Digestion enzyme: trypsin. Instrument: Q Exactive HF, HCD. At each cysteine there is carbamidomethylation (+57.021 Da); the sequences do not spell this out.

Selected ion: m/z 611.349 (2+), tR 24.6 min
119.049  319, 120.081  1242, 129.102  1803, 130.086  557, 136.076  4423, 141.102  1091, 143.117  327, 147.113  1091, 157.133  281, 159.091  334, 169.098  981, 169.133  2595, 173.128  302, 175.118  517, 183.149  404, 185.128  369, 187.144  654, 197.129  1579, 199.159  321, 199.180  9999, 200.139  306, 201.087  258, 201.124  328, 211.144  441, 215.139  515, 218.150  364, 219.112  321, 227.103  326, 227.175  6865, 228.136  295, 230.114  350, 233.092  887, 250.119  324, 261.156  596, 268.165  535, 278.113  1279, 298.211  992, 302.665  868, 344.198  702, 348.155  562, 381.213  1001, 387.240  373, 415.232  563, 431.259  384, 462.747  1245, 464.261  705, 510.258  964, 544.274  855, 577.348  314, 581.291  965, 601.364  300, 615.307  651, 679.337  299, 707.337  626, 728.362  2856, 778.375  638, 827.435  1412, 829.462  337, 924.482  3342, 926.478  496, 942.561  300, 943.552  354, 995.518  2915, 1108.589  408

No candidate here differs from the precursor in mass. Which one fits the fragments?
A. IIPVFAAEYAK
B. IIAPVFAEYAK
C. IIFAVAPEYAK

Chosen: B (IIAPVFAEYAK). Ion matches (b and y): 8 for A, 12 for B and 7 for C.

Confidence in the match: 99%
Interpreted peaks: imm. F (120.08); y1-18 (129.10); y1-17 (130.09); imm. Y (136.08); AP-28 internal (141.10); y1 (147.11); IA-28 internal (157.13); AP internal (169.10); PV-28 internal (169.13); IA internal (185.13); PV internal (197.13); a2 (199.18); y2-18 (200.14); AE internal (201.09); y2-17 (201.12); y2 (218.15); FA internal (219.11); b2 (227.18); APV internal (268.17); b3 (298.21); PVF internal (344.20); FAE internal (348.16); y3 (381.21); APVF internal (415.23); y8^2 (462.75); y4 (510.26); PVFAE internal (544.27); y5 (581.29); PVFAEY internal (707.34); y6 (728.36); y7 (827.44); y8 (924.48); y9 (995.52)